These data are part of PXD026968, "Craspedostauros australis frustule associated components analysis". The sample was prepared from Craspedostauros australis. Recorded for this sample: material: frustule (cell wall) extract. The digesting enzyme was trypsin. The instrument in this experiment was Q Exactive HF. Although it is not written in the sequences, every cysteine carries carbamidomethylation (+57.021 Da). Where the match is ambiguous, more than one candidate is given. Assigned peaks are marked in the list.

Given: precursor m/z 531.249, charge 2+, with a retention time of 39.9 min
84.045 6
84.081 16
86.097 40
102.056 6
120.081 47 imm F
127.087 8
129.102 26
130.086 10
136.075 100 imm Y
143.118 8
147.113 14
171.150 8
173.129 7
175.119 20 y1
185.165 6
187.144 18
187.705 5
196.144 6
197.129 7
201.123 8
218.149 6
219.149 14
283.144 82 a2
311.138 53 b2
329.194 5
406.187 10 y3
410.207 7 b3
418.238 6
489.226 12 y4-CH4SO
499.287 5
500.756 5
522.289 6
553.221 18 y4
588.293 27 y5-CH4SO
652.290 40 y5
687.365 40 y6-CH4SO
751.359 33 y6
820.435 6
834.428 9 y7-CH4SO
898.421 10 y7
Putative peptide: YFVVM[Oxidation]ACR
P(correct): 99%
PTMs: oxidation on M5
Chemical formula: C47H72N12O12S2
Calculated mass: 1060.4834 Da
Cleavages seen: 6 of 7
Protein match: protochlorophyllide reductase (CAUS1442_LOCUS6156, A0A7R9WSH0)
Protein positions: 107-114
Order taken from the database: A6-C7